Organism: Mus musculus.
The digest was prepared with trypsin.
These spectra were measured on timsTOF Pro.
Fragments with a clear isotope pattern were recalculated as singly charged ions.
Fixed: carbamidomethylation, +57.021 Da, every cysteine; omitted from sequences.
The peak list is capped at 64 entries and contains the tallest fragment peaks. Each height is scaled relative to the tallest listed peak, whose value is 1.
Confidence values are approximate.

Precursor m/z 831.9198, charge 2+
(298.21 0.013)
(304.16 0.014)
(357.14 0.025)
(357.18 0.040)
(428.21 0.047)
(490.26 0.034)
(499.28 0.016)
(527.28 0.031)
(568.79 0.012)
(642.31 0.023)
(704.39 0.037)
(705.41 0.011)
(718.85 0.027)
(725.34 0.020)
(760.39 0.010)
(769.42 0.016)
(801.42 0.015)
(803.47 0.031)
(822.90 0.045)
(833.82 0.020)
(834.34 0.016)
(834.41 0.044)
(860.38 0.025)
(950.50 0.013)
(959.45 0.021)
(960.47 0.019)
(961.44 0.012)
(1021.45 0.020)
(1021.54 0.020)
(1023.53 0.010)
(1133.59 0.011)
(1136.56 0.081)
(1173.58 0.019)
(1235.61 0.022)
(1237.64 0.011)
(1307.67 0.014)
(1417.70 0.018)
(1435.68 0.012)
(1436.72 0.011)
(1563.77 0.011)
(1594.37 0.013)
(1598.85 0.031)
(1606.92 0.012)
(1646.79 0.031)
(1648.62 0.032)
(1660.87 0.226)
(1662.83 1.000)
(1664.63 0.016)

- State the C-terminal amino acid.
  R (arginine).

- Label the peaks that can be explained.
  304.16 (y2 +ER), 490.26 (y4 +SV), 704.39 (y5 +K[hydroxyisobutyryl]), 803.47 (y6 +V), 950.50 (y7 +M[Oxidation]), 1021.54 (y8 +A), 1136.56 (y9 +D), 568.79 (y9++), 1235.61 (y10 +V), 1435.68 (y12 +EA), 1563.77 (y13 +Q), 357.18 (b3 +VQE), 428.21 (b4 +A), 527.28 (b5 +V), 642.31 (b6 +D), 860.38 (b8 +AM[Oxidation]), 959.45 (b9 +V), 1173.58 (b10 +K[hydroxyisobutyryl]), 1417.70 (y12-H2O), 499.28 (a5), 822.90 (precursor-H2O++), 1662.83 (precursor)

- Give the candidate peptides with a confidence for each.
  VQEAVDAM[Oxidation]VK[hydroxyisobutyryl]SVER
Confidence: 90%

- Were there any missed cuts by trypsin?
  No missed sites.

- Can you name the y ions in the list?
  y2, y4, y5, y6, y7, y8, y9, y10, y12 and y13.

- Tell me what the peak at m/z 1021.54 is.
  At m/z 1021.54: y8, corresponding to the last 8 residues (AMVKSVER), charge 1+.